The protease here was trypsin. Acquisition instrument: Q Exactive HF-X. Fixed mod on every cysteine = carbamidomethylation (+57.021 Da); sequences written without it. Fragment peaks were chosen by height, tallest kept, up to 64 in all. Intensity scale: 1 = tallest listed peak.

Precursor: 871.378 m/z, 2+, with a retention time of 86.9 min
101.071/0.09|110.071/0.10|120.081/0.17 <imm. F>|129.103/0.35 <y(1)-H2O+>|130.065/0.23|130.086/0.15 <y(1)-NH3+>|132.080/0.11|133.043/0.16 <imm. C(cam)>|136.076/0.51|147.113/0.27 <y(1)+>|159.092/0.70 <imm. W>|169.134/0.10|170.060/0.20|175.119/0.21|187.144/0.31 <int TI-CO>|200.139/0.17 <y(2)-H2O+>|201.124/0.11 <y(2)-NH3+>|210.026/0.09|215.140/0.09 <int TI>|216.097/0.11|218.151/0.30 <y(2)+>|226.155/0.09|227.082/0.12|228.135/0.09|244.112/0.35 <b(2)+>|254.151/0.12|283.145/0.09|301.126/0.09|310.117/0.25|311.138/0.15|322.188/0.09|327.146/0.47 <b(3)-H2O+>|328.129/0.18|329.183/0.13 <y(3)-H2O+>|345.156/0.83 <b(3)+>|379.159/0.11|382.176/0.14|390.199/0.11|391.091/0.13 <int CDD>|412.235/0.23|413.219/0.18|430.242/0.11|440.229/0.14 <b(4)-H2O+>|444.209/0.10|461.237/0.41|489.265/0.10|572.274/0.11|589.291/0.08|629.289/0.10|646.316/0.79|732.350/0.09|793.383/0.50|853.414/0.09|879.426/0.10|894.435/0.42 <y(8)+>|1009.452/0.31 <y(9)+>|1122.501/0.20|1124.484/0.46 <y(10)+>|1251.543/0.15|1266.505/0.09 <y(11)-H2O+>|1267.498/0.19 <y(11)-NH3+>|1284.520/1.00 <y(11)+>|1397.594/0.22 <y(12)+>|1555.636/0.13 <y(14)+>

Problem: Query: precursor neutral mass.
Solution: 1740.741 Da, i.e. (m/z − 1.00728) × 2.

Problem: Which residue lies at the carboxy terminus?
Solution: It is lysine (K).

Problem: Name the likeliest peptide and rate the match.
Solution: WGTICDDGFDDLEAK
Certainty: 90%

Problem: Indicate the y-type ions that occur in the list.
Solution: y1, y2, y8, y9, y10, y11, y12 and y14.

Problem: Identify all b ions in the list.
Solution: b2 and b3.